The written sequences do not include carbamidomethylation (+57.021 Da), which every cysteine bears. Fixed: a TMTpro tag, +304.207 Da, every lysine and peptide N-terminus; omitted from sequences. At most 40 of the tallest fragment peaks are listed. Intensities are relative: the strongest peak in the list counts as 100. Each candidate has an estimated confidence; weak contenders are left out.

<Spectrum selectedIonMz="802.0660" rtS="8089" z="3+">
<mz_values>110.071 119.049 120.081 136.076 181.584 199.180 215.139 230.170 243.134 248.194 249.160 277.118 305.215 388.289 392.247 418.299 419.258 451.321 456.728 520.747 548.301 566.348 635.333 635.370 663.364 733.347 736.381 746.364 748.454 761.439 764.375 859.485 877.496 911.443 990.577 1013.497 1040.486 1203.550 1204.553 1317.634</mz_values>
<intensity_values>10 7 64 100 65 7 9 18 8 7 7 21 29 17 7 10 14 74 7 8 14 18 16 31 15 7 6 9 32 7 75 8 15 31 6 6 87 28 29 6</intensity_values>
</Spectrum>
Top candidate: NESEFEYLLELS[Phospho]DK (confident, 99%)
Calculated monoisotopic mass: 2403.1744 Da | Bond coverage: 10 of 13 | Source protein: AP2 domain transcription factor AP2-O, putative (PF3D7_1143100, Q8IHT5) | Measured neutral mass: 2403.176 Da | Order not fixed by the main ion series: L8-L11
Explained peaks: imm. F 120.081, imm. Y 136.076, int. LE-CO 215.139, int. LE 243.134, int. EF 277.118, cleaved tag 305.215, b(1) 419.258, y(1) 451.321, b(2) 548.301, y(2) 566.348, b(3) 635.333, y(3)-H3PO4 635.370, y(3) 733.347, a(4) 736.381, b(4)-H2O 746.364, y(4)-H3PO4 748.454, b(4) 764.375, y(5)-H3PO4 877.496, b(5) 911.443, y(6)-H3PO4 990.577, b(6) 1040.486, b(7) 1203.550, b(7) 13C 1204.553

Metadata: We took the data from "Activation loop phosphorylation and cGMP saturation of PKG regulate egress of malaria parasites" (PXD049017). Organism: Plasmodium falciparum 3D7. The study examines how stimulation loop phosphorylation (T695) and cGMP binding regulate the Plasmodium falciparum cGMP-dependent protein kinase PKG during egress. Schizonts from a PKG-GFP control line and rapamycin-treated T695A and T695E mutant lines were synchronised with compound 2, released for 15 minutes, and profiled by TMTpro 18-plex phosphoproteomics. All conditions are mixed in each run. Sample details: strain: 3D7; material: schizonts; treatment: compound 2 for 2 h then washout for 15 min; extract: phosphopeptides (SMOAC TiO2 and Fe-NTA), high pH reversed-phase fraction; tmt mix: PKG-GFP control, pkg T695A and pkg T695E lines (rapamycin treated), 3 biological x 2 technical replicates; fraction: 4. Proteins were proteolysed with trypsin. Spectra from Orbitrap Eclipse, fragmentation method HCD.